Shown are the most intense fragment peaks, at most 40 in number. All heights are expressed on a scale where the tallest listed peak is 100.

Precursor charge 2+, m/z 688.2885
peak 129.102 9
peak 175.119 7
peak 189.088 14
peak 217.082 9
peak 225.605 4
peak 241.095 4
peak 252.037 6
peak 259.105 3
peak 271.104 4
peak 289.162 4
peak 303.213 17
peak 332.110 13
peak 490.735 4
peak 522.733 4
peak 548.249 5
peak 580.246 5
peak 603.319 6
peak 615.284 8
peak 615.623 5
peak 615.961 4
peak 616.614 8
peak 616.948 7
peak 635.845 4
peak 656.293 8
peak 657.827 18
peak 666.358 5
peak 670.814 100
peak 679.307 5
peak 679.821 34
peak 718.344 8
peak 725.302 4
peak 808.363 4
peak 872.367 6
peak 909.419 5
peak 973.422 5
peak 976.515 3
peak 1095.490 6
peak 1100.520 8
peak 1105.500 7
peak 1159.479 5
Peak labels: y1 175.119, a2 189.088, b2 217.082, y2 303.213, b3 332.110, y8-CH4SO^2 490.735, y8^2 522.733, y9-CH4SO^2 548.249, y9^2 580.246, y5 725.302, y6 872.367, y7-CH4SO 909.419, y7 973.422, y9-CH4SO 1095.490, y9 1159.479
Best match: SEDATFM(ox)C(cam)DKR [0.99]
Modified residues: oxidation on M7 and carbamidomethylation on C8
Chemical formula: C54H86N16O22S2
Calculated mass: 1374.5544 Da
Precursor error: +5.8 ppm
Bonds covered: 7 of 10
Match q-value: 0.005
Neutral mass: 1374.562 Da
Order not fixed by the main ion series: S1-E2, M7-D9

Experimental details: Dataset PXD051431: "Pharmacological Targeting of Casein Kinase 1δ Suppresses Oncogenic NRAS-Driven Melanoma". Derived from Homo sapiens. Recorded for this sample: strain: SK-MEL-103; material: cells; treatment: bait: empty vector (FLAG-S); extract: tandem affinity purification (anti-FLAG then S-protein). The proteins were cleaved with trypsin. Note that the data were acquired on Q Exactive with HCD fragmentation.